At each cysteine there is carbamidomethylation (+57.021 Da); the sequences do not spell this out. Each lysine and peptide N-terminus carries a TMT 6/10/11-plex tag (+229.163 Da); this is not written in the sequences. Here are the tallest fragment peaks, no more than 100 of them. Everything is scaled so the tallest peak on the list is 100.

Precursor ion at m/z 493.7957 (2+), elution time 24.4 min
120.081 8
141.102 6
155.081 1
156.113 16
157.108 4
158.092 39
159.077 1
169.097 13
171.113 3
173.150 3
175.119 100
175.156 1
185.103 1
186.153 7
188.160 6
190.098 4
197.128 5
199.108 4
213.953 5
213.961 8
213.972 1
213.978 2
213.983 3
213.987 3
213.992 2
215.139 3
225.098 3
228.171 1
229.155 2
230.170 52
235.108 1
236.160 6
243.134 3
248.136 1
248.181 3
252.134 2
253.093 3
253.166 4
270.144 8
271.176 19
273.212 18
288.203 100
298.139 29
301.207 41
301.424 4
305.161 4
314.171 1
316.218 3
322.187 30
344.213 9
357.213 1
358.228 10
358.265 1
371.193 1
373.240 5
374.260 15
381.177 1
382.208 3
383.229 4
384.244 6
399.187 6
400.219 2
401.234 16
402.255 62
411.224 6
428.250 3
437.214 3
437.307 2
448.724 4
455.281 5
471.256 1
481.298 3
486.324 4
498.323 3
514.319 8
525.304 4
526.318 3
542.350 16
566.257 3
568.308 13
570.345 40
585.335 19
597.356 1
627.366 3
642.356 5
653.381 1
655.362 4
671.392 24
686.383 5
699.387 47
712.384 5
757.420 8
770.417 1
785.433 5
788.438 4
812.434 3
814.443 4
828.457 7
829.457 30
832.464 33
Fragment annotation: 175.12 [y1]; 288.20 [y2]; 585.34 [y5]; 686.38 [y6]; 301.21 [b1]; 402.26 [b2]; 570.35 [b4]; 699.39 [b5]; 157.11 [y1-H2O]; 158.09 [y1-NH3]; 271.18 [y2-NH3]; 400.22 [y3-NH3]; 471.26 [y4-NH3]; 568.31 [y5-NH3]; 384.24 [b2-H2O]; 481.30 [b3-H2O]; 273.21 [a1]; 374.26 [a2]; 542.35 [a4]; 671.39 [a5]; 141.10 [internal-PA-CO]; 169.10 [internal-PA]; 171.11 [internal-TP-CO]; 199.11 [internal-TP]; 215.14 [internal-EL-CO]; 243.13 [internal-EL]; 252.13 [internal-TPA-H2O]; 270.14 [internal-TPA]; 298.14 [internal-PAE]; 314.17 [internal-AEL]; 399.19 [internal-TPAE]; 411.22 [internal-PAEL]; 230.17 [intact tag]
Leading candidate: ATPAELR
How sure: 95%
Mods: only the fixed ones
Monoisotopic mass: 985.5759 Da
Precursor mass error: +0.9 ppm
Intensity explained: 67%
Backbone bonds with an ion: 5 of 6
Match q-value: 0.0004
Protein: Protein bassoon (Bsn, O88737)
Precursor neutral mass: 985.577 Da
Residues whose order the peaks leave open: P3-A4

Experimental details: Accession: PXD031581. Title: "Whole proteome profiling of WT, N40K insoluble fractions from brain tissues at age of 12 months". The sample originates from Mus musculus. Sample details: run type: fraction series; material: hippocampus; time: 12 months of age; extract: RIPA-insoluble fraction (8 M urea, 2% SDS); tmt mix: wild type and N40K transgenic; fraction: 29. The protease here was trypsin. Acquired on Q Exactive HF with HCD.